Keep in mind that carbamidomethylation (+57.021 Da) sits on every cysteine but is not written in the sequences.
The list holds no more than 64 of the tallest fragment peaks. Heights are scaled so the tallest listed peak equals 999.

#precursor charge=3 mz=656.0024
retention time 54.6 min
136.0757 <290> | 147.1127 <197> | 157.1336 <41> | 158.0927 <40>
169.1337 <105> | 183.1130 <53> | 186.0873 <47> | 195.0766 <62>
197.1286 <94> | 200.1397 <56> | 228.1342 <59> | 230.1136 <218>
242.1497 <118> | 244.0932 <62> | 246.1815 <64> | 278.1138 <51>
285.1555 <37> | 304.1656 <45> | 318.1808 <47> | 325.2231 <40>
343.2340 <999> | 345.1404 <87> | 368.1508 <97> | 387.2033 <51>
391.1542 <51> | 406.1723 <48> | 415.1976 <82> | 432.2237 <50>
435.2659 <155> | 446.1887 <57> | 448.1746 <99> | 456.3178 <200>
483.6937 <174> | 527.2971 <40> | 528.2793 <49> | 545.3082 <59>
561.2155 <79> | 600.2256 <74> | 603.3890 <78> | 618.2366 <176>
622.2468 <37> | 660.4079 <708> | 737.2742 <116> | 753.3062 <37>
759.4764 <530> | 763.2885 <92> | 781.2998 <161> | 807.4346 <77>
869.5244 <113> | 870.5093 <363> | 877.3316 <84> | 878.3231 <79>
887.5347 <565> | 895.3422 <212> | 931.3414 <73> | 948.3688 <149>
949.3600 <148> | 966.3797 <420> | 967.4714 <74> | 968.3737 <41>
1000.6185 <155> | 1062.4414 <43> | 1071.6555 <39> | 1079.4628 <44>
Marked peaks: 136.0757 = immonium Y, 147.1127 = y1, 158.0927 = internal-NA-CO, 169.1337 = internal-PV-CO, 186.0873 = internal-NA, 197.1286 = internal-PV, 200.1397 = internal-QV-CO, 228.1342 = internal-QV, 230.1136 = b2, 242.1497 = internal-IQ, 244.0932 = internal-QD, 246.1815 = y2, 278.1138 = internal-YN, 285.1555 = internal-QVG, 304.1656 = internal-VGF, 318.1808 = internal-GFL, 325.2231 = y3-H2O, 343.2340 = y3, 345.1404 = b3, 406.1723 = internal-GYNA, 432.2237 = internal-QVGF, 446.1887 = b4, 456.3178 = y4, 561.2155 = b5, 600.2256 = b6-H2O, 603.3890 = y5, 618.2366 = b6, 660.4079 = y6, 753.3062 = a7, 759.4764 = y7, 763.2885 = b7-H2O, 781.2998 = b7, 870.5093 = y8-NH3, 877.3316 = b8-H2O, 878.3231 = b8-NH3, 887.5347 = y8, 895.3422 = b8, 948.3688 = b9-H2O, 949.3600 = b9-NH3, 966.3797 = b9, 1000.6185 = y9, 1062.4414 = b10-NH3, 1071.6555 = y10, 1079.4628 = b10
Match: TQDTDGYNAIQVGFLPVK 0.99
Elemental formula: C88H136N22O29
Monoisotopic mass: 1964.9844 Da
Bond coverage: 16 of 17
Protein match: Large ribosomal subunit protein uL3 (rplC, P73320)
Protein positions: 41-58

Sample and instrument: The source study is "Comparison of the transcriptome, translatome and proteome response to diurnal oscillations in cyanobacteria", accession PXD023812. Derived from Synechocystis sp. PCC 6803 substr. GT-I. Sample conditions: strain: PCC 6803 substrain GT-I; material: cells; medium: BG-11; setting: turbidostat photobioreactor, artificial day-night light regime, 7% CO2. Proteins were digested with trypsin. MS2 spectra: HCD, acquired on Q Exactive HF.